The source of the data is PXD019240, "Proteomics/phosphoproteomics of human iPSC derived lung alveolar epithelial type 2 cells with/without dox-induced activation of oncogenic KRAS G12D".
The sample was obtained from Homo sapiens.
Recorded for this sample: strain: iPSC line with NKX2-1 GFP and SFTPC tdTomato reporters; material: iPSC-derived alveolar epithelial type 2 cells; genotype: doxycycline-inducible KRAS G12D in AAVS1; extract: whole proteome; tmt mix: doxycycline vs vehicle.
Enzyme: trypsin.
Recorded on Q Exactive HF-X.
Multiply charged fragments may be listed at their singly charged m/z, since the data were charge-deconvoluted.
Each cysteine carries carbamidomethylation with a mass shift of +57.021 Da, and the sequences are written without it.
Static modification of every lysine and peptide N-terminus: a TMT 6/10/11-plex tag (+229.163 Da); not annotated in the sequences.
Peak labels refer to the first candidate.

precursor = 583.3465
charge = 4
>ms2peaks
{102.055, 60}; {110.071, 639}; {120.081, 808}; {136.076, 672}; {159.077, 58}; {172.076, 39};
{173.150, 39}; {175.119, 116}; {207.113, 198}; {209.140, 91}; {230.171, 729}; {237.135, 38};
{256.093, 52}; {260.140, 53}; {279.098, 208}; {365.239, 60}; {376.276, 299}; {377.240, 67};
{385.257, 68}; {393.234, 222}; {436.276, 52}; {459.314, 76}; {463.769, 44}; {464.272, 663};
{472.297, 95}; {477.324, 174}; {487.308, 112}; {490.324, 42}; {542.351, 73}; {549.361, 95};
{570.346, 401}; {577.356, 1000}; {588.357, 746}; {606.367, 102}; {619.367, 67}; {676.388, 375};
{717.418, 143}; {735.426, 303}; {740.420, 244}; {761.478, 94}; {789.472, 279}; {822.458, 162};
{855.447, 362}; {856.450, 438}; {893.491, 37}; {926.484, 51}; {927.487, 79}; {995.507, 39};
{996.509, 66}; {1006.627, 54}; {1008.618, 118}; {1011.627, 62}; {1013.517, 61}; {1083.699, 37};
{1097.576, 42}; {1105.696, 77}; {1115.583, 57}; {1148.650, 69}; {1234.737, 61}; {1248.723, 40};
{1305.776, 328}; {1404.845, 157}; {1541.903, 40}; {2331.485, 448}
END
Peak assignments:
m/z 175.119: y1 +R
m/z 385.257: y3 +PL
m/z 1006.627: y6 +TYK
m/z 1105.696: y7 +V
m/z 1234.737: y8 +E
m/z 1305.776: y9 +A
m/z 1404.845: y10 +V
m/z 1541.903: y11 +H
m/z 472.297: b2 +EL
m/z 619.367: b3 +F
m/z 676.388: b4 +G
m/z 789.472: b5 +I
m/z 463.769: b6++ +H
m/z 761.478: a5
m/z 102.055: immonium E
m/z 110.071: immonium H
m/z 120.081: immonium F
m/z 136.076: immonium Y
m/z 230.171: tag ion
Proposed sequence: ELFGIHVAEVTYKPLR (confidence 0.99)
Mods: only the fixed ones
Explained intensity: 38%
Source protein: Cytosolic iron-sulfur assembly component 3 (CIAO3, Q9H6Q4)
Protein positions: 330-345
Taxon: Homo sapiens
Observed mass: 2329.357 Da
Order taken from the database: E1-L2, T11-K13, P14-L15